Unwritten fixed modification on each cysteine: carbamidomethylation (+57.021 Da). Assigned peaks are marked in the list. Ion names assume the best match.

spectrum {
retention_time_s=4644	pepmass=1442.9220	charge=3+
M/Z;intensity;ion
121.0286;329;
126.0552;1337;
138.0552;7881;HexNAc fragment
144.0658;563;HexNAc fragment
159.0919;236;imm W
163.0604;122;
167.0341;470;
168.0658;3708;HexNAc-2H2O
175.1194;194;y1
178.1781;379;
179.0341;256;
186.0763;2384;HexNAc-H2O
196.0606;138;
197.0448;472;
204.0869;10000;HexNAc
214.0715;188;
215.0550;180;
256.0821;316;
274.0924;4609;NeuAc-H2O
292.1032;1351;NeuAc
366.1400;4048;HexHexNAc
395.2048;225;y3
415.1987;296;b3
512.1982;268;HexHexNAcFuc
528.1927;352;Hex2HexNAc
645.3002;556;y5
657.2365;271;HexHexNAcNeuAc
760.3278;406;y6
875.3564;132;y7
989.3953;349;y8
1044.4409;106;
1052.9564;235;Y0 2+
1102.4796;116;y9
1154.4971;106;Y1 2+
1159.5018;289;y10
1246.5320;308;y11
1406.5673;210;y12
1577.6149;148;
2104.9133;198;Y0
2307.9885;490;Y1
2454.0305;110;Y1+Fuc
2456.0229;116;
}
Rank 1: LDWLGNCSGLNDDSYGYR with an N-glycan of about 2222 Da, composition not settled, probability 90%

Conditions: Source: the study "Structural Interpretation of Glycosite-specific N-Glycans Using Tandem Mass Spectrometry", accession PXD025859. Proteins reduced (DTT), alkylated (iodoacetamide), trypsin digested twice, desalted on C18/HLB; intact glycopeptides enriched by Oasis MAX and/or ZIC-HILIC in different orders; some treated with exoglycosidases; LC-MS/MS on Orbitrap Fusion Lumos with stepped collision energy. Sample conditions: organism: Mus musculus; material: brain; treatment: hexosaminidase. Cleaved with trypsin. These are HCD spectra acquired on Orbitrap Fusion Lumos.